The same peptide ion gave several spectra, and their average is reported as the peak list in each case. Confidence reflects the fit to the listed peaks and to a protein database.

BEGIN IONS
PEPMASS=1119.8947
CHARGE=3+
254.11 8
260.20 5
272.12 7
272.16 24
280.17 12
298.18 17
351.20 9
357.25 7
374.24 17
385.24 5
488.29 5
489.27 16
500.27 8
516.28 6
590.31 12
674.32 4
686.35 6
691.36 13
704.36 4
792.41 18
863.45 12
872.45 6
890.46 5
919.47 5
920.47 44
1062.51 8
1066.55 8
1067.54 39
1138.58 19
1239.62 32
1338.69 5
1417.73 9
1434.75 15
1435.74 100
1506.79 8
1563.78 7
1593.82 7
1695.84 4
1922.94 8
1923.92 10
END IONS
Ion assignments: y(2) +IK 260.20, y(3) +N 374.24, y(4) +N[Deamidated] 489.27, y(5) +T 590.31, y(6) +T 691.36, y(7) +T 792.41, y(8) +A 863.45, y(9) +G 920.47, y(10) +F 1067.54, y(11) +A 1138.58, y(12) +T 1239.62, y(13) +V 1338.69, y(14) +P 1435.74, y(15) +A 1506.79, y(16) +S 1593.82, b(3) +TLG 272.16, b(4) +L 385.24, b(5) +D 500.27, b(7) +GF 704.36, b(9) +SV 890.46, b(19) 1922.94, y(14)-H2O 1417.73, b(7)-H2O 686.35, b(9)-H2O 872.45, a(4) 357.25, internal-PVT-H2O 280.17, internal-PVT 298.18, internal-PVTAF 516.28, b(19) 13C 1923.92
Proposed sequence: TLGLDGFSVKN[Deamidated]NDTVTTSAPVTAFGATTTN[Deamidated]NIK (prob. 45%); else TLGLDGFSVKNN[Deamidated]DTVTTSAPVTAFGATTTN[Deamidated]NIK (prob. 45%)
Protein's organism: Escherichia coli

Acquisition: The sample was taken from Escherichia coli. Fragmentation used: HCD.